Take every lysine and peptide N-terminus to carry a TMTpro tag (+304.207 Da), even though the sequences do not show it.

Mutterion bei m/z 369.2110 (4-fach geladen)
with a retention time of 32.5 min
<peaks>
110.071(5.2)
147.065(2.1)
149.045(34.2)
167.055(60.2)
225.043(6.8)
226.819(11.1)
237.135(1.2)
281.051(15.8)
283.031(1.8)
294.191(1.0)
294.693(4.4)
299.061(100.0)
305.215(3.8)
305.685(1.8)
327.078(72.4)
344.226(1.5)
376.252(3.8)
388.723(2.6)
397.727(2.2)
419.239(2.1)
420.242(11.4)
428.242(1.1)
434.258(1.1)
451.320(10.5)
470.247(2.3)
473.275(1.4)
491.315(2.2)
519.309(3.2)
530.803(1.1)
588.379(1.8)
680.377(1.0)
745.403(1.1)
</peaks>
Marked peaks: Imm-H at 110.071, whole tag at 305.215, b3²⁺ at 305.685, b1 at 376.252, b5-H2O²⁺ at 388.723, b5²⁺ at 397.727, y4 at 470.247, y6 at 680.377
ID: APHPSPLSAHR (confidence 90%)
PTMs: only the fixed ones; Theoretical neutral mass: 1472.8173 Da; Mass error: -1.6 ppm; Intensity explained: 6%; Cleavages seen: 4 of 10; Neutral mass: 1472.815 Da; Order not shown by the fragments: P2-H3, P4-S5, P6-L7, S8-R11

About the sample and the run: Proteolysis: trypsin. Analysis was carried out on Orbitrap Fusion Lumos.